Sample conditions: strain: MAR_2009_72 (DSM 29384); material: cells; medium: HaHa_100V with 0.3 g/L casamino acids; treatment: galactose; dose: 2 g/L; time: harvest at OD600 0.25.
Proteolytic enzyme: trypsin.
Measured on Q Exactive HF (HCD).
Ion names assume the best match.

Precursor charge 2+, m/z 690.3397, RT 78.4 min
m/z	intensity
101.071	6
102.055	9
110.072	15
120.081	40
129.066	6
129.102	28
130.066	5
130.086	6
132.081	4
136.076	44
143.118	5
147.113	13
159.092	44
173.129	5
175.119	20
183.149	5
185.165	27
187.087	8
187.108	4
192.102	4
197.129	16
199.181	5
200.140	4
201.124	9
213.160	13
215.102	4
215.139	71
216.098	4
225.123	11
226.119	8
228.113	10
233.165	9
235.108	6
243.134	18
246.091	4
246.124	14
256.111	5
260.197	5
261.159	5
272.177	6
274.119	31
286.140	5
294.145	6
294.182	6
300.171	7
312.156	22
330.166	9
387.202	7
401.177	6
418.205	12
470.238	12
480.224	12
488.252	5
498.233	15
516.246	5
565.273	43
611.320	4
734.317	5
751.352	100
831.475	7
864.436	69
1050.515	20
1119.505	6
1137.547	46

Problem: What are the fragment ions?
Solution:
175.119 y1 +R
418.205 y3 +NE
565.273 y4 +F
751.352 y5 +W
864.436 y6 +L
1050.515 y7 +W
1137.547 y8 +S
243.134 b2 +EI
330.166 b3 +S
516.246 b4 +W
401.177 y3-NH3
225.123 b2-H2O
312.156 b3-H2O
498.233 b4-H2O
611.320 b5-H2O
102.055 a1
215.139 a2
488.252 a4
173.129 int(IS-CO)
201.124 int(IS)
246.124 int(SW-CO)
272.177 int(WL-CO)
274.119 int(SW)
300.171 int(WL)
387.202 int(ISW)
120.081 immonium F
159.092 immonium W

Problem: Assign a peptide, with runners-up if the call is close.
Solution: EISWLWFNER
Assignment confidence: secure, 99%

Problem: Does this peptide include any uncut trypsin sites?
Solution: None.

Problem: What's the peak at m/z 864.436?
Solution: m/z 864.436 is y6: the last 6 residues (LWFNER), charge 1+.